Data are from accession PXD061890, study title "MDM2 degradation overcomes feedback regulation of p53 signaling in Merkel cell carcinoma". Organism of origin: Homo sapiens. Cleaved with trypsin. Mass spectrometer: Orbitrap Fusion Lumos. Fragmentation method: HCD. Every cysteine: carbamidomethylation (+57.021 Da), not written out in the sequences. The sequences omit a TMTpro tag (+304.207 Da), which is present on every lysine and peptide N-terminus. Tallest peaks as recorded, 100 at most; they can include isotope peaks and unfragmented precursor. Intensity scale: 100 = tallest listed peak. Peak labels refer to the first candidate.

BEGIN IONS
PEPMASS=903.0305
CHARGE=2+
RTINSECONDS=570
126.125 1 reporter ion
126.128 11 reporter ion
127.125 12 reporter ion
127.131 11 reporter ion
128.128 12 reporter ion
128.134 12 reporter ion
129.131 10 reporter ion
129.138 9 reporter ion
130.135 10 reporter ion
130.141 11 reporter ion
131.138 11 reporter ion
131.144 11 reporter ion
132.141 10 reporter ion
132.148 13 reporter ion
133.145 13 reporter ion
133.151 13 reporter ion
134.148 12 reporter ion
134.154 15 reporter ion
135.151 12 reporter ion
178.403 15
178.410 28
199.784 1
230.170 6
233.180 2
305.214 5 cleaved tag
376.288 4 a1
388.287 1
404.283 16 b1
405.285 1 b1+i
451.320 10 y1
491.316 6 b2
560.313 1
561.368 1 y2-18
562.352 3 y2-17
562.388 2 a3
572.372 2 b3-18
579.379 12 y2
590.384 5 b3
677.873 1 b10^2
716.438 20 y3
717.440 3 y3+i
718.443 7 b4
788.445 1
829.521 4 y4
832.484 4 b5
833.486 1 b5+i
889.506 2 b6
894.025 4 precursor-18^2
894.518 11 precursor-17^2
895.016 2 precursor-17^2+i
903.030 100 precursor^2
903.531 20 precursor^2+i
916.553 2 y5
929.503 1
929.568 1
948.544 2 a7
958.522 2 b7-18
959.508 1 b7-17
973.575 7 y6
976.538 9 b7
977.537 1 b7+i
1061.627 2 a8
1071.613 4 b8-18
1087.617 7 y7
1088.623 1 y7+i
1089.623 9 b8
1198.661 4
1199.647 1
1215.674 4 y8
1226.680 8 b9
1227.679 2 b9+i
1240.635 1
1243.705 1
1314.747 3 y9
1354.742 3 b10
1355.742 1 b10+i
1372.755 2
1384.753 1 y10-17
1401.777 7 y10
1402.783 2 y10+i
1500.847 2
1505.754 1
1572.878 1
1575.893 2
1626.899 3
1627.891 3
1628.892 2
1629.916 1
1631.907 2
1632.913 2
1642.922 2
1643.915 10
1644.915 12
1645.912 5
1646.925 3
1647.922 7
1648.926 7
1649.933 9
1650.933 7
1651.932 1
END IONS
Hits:
1. VSVQNGSIHQK: 99%
Modifications: only the fixed ones; Formula: C66[13C]14H135N19[15N]4O23; Calculated mass: 1804.0452 Da; Backbone bonds with an ion: 10 of 10; From protein: YTH domain-containing family protein 3 (YTHDF3, Q7Z739); Residues the ladder does not order: none